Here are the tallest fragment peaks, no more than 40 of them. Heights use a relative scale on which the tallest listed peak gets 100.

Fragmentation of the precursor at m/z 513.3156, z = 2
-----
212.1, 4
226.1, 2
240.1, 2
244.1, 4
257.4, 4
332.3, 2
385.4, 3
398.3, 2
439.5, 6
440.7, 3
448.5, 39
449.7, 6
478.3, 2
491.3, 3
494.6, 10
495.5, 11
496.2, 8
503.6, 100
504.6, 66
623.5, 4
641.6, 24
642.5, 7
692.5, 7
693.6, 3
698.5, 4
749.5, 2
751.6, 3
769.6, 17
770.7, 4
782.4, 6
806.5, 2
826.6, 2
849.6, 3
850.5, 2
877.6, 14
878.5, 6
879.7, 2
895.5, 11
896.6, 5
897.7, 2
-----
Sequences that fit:
- [Carbamidomethyl]-AKKPAGATPK (80%)
Precursor neutral mass: 1024.617 Da
Fragment assignments:
-----
212.1, 4 "?"
226.1, 2 "?"
240.1, 2 "b2-NH3"
244.1, 4 "y2"
257.4, 4 "b2"
332.3, 2 "?"
385.4, 3 "b3"
398.3, 2 "y4-H2O"
439.5, 6 "?"
440.7, 3 "?"
448.5, 39 "?"
449.7, 6 "?"
478.3, 2 "?"
491.3, 3 "?"
494.6, 10 "?"
495.5, 11 "?"
496.2, 8 "?"
503.6, 100 "?"
504.6, 66 "?"
623.5, 4 "y7-H2O"
641.6, 24 "y7"
642.5, 7 "y7 iso1"
692.5, 7 "?"
693.6, 3 "?"
698.5, 4 "?"
749.5, 2 "?"
751.6, 3 "y8-H2O"
769.6, 17 "y8"
770.7, 4 "y8 iso1"
782.4, 6 "b8"
806.5, 2 "?"
826.6, 2 "?"
849.6, 3 "?"
850.5, 2 "?"
877.6, 14 "?"
878.5, 6 "?"
879.7, 2 "?"
895.5, 11 "?"
896.6, 5 "?"
897.7, 2 "?"
-----

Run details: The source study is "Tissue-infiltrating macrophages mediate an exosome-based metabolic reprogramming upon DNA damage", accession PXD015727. Taxon: Mus musculus. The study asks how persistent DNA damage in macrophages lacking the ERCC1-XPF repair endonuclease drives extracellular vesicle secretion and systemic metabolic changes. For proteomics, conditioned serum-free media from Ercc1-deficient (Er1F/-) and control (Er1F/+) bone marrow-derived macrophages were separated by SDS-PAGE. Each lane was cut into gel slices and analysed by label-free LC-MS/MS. Experimental condition: run type: fraction series; material: bone marrow-derived macrophage conditioned medium; medium: serum-free medium; time: 24 hours culture; extract: SDS-PAGE gel slices, in-gel trypsin digest. Proteolysis was carried out with trypsin. Tandem mass spectra were obtained on LTQ Orbitrap. Fragment masses are of low resolution, good to about 0.5 m/z.